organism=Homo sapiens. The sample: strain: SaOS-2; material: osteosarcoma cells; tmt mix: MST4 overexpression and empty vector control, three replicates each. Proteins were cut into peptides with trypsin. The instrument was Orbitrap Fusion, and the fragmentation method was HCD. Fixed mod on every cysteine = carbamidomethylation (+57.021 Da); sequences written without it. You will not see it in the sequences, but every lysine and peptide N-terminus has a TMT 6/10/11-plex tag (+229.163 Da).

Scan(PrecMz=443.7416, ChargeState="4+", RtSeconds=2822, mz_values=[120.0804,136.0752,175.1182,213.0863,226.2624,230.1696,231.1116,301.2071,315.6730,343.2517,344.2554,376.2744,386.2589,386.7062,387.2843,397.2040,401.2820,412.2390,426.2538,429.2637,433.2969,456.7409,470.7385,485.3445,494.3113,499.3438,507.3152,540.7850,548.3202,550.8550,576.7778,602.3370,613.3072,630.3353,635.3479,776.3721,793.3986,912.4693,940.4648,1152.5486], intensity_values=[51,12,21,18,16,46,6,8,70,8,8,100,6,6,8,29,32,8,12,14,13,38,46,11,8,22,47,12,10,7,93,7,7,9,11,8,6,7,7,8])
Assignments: 376.2744 = y1 +K | 507.3152 = y2 +M | 630.3353 = b3 +RED | 315.6730 = b3(2+) | 793.3986 = b4 +Y | 397.2040 = b4(2+) | 940.4648 = b5 +F | 470.7385 = b5(2+) | 1152.5486 = b7 +PD | 576.7778 = b7(2+) | 613.3072 = b3-NH3 | 776.3721 = b4-NH3 | 912.4693 = a5 | 213.0863 = PD internal | 120.0804 = immonium F | 136.0752 = immonium Y | 230.1696 = cleaved tag
Interpretation: REDYFPDLMK (0.99)
Mass error: -0.4 ppm
Matched intensity: 66%
Bond coverage: 6 of 9
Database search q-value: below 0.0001
Organism: Homo sapiens
Observed mass: 1770.937 Da
Order not shown by the fragments: R1-D3, P6-D7